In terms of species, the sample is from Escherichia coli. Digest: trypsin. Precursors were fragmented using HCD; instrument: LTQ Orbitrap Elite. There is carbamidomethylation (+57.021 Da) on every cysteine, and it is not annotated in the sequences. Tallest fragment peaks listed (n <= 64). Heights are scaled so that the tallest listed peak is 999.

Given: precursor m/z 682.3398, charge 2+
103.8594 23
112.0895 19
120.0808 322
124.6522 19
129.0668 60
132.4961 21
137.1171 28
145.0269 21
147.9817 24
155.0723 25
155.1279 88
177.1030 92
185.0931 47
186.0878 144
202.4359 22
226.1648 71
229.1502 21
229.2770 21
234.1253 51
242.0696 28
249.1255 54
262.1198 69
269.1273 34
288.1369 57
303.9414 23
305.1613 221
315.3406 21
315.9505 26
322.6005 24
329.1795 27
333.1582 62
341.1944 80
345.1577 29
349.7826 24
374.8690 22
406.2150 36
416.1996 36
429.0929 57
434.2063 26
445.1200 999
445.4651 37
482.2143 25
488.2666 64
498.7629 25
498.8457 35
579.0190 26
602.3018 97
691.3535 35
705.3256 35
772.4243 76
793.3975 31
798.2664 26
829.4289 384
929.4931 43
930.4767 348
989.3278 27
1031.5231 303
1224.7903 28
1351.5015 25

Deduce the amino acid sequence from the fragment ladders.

The precursor at m/z 682.3398, charge 2+, has a neutral mass of 1362.665 Da.

From a start of water plus a proton (19.018), the y ions read from the C-terminal end:
y1 155.1279: +136.1101 = K(+8.01)
y2 226.1648: +71.0369 = A
y3 341.1944: +115.0296 = D
y4 488.2666: +147.0722 = F
y5 602.3018: +114.0352 = N
y(n) 829.4289: +227.1271 = a gap, perhaps A + R, or L/I + N, or Q + V
y(n) 930.4767: +101.0478 = T
y(n) 1031.5231: +101.0464 = T
From the end of the y ladder to the whole peptide (MH+): 332.15 = an unresolved gap

b-ion ladder, read starting at the N-terminus, from a single proton (1.007):
b(n) 129.0668: +128.0595 = a gap, perhaps Q, or A + G
b(n) 186.0878: +57.0210 = G
b(n) 333.1582: +147.0704 = F
b(n) 434.2063: +101.0481 = T

The steps fix [128.0595]GFTT[227.1271]NFDAK(+8.01), where a mass stands for residues that they leave open.

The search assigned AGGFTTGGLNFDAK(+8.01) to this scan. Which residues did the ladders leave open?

128.0595 Da is AG, whose residues add up to 128.059.
227.1271 Da is GGL, whose residues add up to 227.127.
Calculated mass 1362.666 Da; observed 1362.665 Da.

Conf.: 99%
Interpreted peaks:
  120.0808 imm F
  129.0668 b2
  137.1171 y1-H2O
  155.1279 y1
  186.0878 b3
  226.1648 y2
  234.1253 internal NF-CO
  249.1255 internal FT
  262.1198 internal NF
  305.1613 a4
  333.1582 b4
  341.1944 y3
  406.2150 y8-H2O++
  416.1996 b5-H2O
  434.2063 b5
  488.2666 y4
  602.3018 y5
  829.4289 y8
  930.4767 y9
  1031.5231 y10